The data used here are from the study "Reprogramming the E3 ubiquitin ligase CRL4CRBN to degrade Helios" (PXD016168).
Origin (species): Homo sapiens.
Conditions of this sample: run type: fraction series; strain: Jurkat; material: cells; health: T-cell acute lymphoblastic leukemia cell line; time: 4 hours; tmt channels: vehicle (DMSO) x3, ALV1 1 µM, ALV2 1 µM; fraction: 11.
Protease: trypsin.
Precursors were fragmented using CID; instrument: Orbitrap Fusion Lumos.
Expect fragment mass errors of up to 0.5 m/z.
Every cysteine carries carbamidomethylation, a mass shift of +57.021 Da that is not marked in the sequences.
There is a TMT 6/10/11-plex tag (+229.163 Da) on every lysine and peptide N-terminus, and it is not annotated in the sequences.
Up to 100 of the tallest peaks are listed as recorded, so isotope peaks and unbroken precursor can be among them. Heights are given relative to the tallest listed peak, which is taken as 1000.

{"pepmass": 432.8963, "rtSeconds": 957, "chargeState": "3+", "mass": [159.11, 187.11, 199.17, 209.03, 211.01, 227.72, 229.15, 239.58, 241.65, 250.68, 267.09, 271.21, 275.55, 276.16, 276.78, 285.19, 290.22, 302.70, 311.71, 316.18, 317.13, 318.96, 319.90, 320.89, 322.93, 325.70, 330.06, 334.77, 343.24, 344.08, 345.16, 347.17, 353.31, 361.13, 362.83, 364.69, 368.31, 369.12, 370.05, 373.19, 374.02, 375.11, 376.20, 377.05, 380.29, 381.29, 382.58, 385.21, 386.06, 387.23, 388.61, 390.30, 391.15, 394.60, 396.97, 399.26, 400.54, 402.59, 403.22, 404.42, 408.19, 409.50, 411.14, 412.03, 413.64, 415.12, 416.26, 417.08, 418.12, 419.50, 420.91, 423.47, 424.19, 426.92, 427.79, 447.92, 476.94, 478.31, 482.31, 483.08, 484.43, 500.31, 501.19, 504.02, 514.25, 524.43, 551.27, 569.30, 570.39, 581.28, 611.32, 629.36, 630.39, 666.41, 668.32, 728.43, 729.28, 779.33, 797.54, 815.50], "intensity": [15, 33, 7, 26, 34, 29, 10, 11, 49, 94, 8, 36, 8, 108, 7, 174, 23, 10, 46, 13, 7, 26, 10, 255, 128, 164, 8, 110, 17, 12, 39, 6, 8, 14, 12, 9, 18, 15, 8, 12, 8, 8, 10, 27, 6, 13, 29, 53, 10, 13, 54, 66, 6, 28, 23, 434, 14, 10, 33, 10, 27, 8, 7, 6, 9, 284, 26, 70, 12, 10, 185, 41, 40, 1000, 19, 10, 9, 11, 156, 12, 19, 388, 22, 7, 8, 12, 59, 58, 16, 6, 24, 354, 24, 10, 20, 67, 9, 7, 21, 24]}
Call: DHSVEPLRD
Match probability: 0.99
Modifications: only the fixed ones
Calculated monoisotopic mass: 1295.6673 Da
Cleavages seen: 7 of 8
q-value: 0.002
From protein: Male-specific lethal 1 homolog (MSL1, Q68DK7)
Location: 480-488
Organism: Homo sapiens
Measured neutral mass: 1295.667 Da
Specificity: one end was not made by the enzyme
Residues whose order the peaks leave open: R8-D9
Peak annotations: 250.68 (y4²⁺) | 276.16 (b3-H2O²⁺) | 285.19 (b3²⁺) | 290.22 (y2) | 325.70 (b4-H2O²⁺) | 334.77 (b4²⁺) | 345.16 (b1) | 385.21 (y3-H2O) | 386.06 (y3-H2O M+1) | 399.26 (b5²⁺) | 403.22 (y3) | 408.19 (y7²⁺) | 426.92 (parent-H2O³⁺) | 482.31 (b2) | 500.31 (y4) | 501.19 (y4 M+1) | 551.27 (b3-H2O) | 569.30 (b3) | 570.39 (b3 M+1) | 611.32 (y5-H2O) | 629.36 (y5) | 630.39 (y5 M+1) | 728.43 (y6) | 729.28 (y6 M+1) | 815.50 (y7)